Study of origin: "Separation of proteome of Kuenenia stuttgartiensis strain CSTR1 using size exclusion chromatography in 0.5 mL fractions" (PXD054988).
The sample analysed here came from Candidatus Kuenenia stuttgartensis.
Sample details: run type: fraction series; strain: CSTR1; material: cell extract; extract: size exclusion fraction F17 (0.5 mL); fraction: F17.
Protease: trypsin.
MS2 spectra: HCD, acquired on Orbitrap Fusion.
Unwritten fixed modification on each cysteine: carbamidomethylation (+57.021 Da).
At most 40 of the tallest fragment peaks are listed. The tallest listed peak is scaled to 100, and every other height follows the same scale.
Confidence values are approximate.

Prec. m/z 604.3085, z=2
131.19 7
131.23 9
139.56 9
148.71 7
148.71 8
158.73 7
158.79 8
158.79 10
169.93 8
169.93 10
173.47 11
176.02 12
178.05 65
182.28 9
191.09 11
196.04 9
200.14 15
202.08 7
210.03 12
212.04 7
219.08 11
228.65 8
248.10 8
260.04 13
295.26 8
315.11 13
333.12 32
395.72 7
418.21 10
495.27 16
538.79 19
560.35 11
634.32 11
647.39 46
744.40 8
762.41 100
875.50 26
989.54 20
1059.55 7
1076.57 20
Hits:
* MSNIDSSGIRK (0.99)
Mods: none | Calculated mass: 1206.6027 Da | Matched intensity: 54% | Precursor neutral mass: 1206.602 Da
Annotation:
ion	m/z
y7	762.41
y6	647.39
b3	333.12
y8	875.50
y10	1076.57
y9	989.54
y10++	538.79
y9++	495.27
b3-H2O	315.11
b2	219.08
a2	191.09
y5	560.35
y7-H2O	744.40
int. SN	202.08
y10-NH3	1059.55